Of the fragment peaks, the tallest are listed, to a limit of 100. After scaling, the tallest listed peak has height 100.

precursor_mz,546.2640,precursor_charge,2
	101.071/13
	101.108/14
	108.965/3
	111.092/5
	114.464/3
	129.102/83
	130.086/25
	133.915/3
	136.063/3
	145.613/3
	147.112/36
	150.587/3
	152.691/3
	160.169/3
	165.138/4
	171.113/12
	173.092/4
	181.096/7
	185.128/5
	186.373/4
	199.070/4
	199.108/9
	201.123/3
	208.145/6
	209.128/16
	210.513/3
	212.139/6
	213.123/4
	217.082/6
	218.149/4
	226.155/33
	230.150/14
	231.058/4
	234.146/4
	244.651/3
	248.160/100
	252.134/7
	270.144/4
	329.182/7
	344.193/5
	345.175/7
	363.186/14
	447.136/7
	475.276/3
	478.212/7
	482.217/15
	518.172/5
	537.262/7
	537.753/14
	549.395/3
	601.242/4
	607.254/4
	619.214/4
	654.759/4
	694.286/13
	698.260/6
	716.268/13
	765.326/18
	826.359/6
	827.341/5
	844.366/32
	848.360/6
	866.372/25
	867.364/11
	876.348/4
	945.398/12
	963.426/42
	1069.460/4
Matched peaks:
| m/z | ion |
|---|---|
| 147.112 | y_1 |
| 248.160 | y_2 |
| 363.186 | y_3 |
| 478.212 | y_4 |
| 607.254 | y_5 |
| 963.426 | y_9 |
| 482.217 | y_9++ |
| 844.366 | b_8 |
| 129.102 | y_1-H2O |
| 130.086 | y_1-NH3 |
| 230.150 | y_2-H2O |
| 345.175 | y_3-H2O |
| 199.108 | b_2-NH3 |
| 826.359 | b_8-H2O |
| 827.341 | b_8-NH3 |
| 101.108 | a_1 |
| 537.262 | p-H2O++ |
| 537.753 | p-NH3++ |
| 199.070 | internal-DT-H2O |
| 217.082 | internal-DT |
| 252.134 | internal-TPA-H2O |
| 270.144 | internal-TPA |
Match: KSTPAEDDTK
Confidence in the match: 0.98
Also possible: none in contention
Mods: none; Molecular formula: C44H74N12O20; Precursor mass error: -0.7 ppm; Intensity explained: 59%; Bond coverage: 6 of 9; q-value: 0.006; Source protein: Nascent polypeptide-associated complex subunit beta (DASC09_022510, A0AAV5QJR4); Precursor neutral mass: 1090.513 Da

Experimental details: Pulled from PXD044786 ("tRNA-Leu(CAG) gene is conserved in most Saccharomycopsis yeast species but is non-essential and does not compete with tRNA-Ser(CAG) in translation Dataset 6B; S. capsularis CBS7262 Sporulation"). The sample was sourced from Saccharomycopsis capsularis. The peptides result from digestion with trypsin. Mass spectrometer: Q Exactive. Fragmentation method: HCD.